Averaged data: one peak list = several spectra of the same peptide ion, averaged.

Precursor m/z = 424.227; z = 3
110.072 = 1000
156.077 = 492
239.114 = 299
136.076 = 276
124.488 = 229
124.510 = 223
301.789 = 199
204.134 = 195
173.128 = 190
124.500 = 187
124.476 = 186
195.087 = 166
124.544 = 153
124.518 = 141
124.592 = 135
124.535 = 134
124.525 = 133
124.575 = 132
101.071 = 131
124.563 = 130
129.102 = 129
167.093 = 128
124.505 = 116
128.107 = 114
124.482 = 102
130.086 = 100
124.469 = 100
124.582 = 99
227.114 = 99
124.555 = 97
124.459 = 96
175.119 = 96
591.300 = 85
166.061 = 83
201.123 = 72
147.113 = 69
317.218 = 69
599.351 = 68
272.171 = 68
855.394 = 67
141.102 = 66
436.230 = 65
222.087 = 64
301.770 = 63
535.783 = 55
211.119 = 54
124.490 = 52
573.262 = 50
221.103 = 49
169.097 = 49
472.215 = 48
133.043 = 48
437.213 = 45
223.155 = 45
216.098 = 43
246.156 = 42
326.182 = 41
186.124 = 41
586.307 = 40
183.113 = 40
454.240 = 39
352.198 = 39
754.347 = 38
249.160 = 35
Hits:
#1 THLSQLHQVAH (prob. 0.99)
Calculated monoisotopic mass: 1269.6578 Da
Explained intensity: 32%
Bonds covered: 7 of 10
Marked peaks:
  156.08 y1
  227.11 y2
  326.18 y3
  454.24 y4
  591.30 y5
  239.11 b2
  352.20 b3
  436.23 y4-H2O
  437.21 y4-NH3
  221.10 b2-H2O
  211.12 a2
  101.07 imm Q
  110.07 imm H

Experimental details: Sample species: Escherichia coli. Fragmentation: HCD.